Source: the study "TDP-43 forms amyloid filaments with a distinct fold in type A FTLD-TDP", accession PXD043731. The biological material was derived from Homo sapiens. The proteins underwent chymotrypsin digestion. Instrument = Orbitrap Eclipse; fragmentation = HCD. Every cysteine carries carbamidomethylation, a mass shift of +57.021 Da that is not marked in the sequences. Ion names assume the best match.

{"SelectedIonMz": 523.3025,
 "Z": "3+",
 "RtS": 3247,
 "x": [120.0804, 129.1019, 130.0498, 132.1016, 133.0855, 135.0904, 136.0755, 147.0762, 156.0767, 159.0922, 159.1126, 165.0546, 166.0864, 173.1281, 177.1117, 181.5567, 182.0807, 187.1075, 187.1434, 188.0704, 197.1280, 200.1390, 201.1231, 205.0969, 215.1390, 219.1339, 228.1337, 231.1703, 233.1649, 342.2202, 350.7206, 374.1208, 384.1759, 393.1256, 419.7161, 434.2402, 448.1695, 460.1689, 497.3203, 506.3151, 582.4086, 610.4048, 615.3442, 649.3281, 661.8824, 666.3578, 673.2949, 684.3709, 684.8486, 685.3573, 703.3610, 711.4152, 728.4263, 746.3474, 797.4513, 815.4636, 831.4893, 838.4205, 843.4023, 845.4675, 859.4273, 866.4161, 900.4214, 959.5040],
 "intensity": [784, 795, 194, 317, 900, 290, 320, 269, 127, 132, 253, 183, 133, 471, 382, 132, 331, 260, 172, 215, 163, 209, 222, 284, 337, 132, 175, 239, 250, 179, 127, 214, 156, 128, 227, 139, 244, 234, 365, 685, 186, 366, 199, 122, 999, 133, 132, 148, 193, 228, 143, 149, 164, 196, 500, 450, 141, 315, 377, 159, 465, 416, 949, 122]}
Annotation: y1 +Q 147.0762; y6 746.3474; y7 +I 859.4273; b4 497.3203; b5 +I 610.4048; b11++ 661.8824; b12++ +V 711.4152; y1-NH3 130.0498; y2-H2O 228.1337; b2-NH3++ 120.0804; a5 582.4086
Best hit: RVIQIVINRDDVQ (99%)
Modifications: none | Matched intensity: 22% | Source protein: AP-2 complex subunit alpha-2 (AP2A2, O94973) | Protein's organism: Homo sapiens | Observed mass: 1566.886 Da